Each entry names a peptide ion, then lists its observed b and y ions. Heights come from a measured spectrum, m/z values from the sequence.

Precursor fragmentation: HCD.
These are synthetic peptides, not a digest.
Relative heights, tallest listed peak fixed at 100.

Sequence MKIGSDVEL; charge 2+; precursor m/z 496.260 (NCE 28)
132.102 100 y1
260.143 26 b2
261.145 18 y2
316.657 8 b6 2+
360.213 3 y3
366.191 7 b7 2+
373.227 15 b3
430.248 4 b4
430.713 9 b8 2+
517.280 5 b5
632.307 46 b6
731.376 79 b7
732.377 36 y7
860.418 89 b8

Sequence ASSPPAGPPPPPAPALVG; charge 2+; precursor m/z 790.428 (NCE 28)
175.108 9 y2
246.108 6 b3
288.192 8 y3
456.282 23 y5
511.251 17 b6
568.273 29 b7
665.325 10 b8
721.424 7 y8
762.378 13 b9
818.477 12 y9
859.431 10 b10
915.530 9 y10
956.484 8 b11
1012.583 5 y11
1124.573 100 b13
1292.663 31 b15
1405.747 9 b16

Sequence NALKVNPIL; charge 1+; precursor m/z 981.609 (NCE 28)
186.087 9 b2
299.171 46 b3
427.266 14 b4
456.282 9 y4
526.335 76 b5
640.378 100 b6
683.445 16 y6
737.430 6 b7
796.529 8 y7
850.515 19 b8
867.566 3 y8

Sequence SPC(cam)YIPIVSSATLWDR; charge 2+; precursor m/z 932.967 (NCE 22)
290.146 1 y2
345.123 3 b3
476.225 2 y3
508.186 18 b4
589.309 1 y4
621.270 62 b5
622.835 2 y11 2+
679.377 2 y12 2+
690.357 1 y5
831.407 3 b7
840.924 5 y14 2+
848.426 2 y7
889.451 2 y15 2+
930.475 5 b8
935.458 9 y8
1017.507 1 b9
1034.526 4 y9
1147.611 2 y10
1244.663 100 y11
1357.747 9 y12
1520.811 4 y13
1680.841 2 y14

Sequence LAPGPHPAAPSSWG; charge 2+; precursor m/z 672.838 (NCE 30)
185.128 32 b2
262.119 94 y2
349.151 15 y3
533.235 55 y5
573.314 17 b6
580.778 76 y12 2+
604.273 12 y6
616.296 7 y13 2+
741.404 13 b8
772.362 19 y8
812.441 83 b9
996.526 31 b11
1063.496 6 y11
1083.558 100 b12
1160.548 49 y12

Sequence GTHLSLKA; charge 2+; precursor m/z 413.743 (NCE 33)
159.076 13 b2
218.150 52 y2
296.135 100 b3
331.234 10 y3
334.708 41 y6 2+
369.219 6 b7 2+
385.232 6 y7 2+
409.219 38 b4
418.266 25 y4
496.251 63 b5
531.350 24 y5
609.336 15 b6
668.409 10 y6

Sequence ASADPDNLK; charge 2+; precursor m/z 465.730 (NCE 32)
147.113 4 y1
159.076 31 b2
230.114 1 b3
260.197 3 y2
293.663 12 y5 2+
345.140 3 b4
351.177 3 y6 2+
374.240 11 y3
489.267 5 y4
586.320 100 y5
701.346 21 y6
772.384 20 y7
859.416 8 y8

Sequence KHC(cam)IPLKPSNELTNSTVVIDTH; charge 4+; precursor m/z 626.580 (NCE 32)
129.066 8 y2 2+
156.077 100 y1
257.124 86 y2
266.161 22 b2
292.656 4 y5 2+
372.151 53 y3
426.192 10 b3
435.564 5 b11 3+
439.257 4 b7 2+
473.259 4 b12 3+
485.235 67 y4
539.276 53 b4
584.304 78 y5
588.321 10 b10 2+
636.329 4 b5
652.843 40 b11 2+
683.372 29 y6
693.376 4 y19 3+
709.385 18 b12 2+
749.413 19 b6
759.909 16 b13 2+
784.420 8 y7
816.930 8 b14 2+
871.452 7 y8
877.508 10 b7
985.495 4 y9

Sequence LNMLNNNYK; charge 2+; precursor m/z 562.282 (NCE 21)
147.113 8 y1
228.134 100 b2
310.176 7 y2
359.175 38 b3
424.219 5 y3
448.718 18 y7 2+
472.259 10 b4
505.740 19 y8 2+
538.262 13 y4
586.302 2 b5
652.305 73 y5
765.389 61 y6
814.388 1 b7
896.429 93 y7
977.451 2 b8
1010.472 19 y8

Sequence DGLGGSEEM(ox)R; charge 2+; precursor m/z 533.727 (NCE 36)
173.056 14 b2
175.119 9 y1
286.140 12 b3
322.154 9 y2
343.161 4 b4
451.197 9 y3
580.240 11 y4
667.272 11 y5
724.293 23 y6
781.315 100 y7

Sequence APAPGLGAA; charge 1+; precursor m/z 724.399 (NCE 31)
169.097 6 b2
240.134 3 b3
331.198 3 y4
337.187 2 b4
388.219 1 y5
394.208 3 b5
485.272 100 y6
507.293 11 b6
556.309 8 y7
564.314 6 b7
635.351 6 b8
653.362 5 y8

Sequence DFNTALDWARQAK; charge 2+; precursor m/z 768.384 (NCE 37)
147.113 9 y1
218.150 5 y2
263.103 38 b2
346.208 4 y3
377.146 15 b3
380.217 3 y6 2+
437.730 3 y7 2+
478.193 16 b4
494.272 4 y8 2+
502.310 15 y4
529.791 5 y9 2+
549.230 5 b5
573.347 24 y5
580.315 7 y10 2+
637.336 5 y11 2+
710.870 1 y12 2+
759.426 100 y6
874.453 67 y7
987.537 69 y8
1058.574 57 y9
1159.622 28 y10
1190.559 1 b10
1273.665 16 y11
1318.617 1 b11

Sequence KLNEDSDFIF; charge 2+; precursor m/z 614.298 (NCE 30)
166.086 67 y1
279.170 12 y2
401.682 2 b7 2+
485.272 3 b4
600.299 4 b5
687.331 3 b6
802.358 45 b7
949.426 100 b8
1062.510 29 b9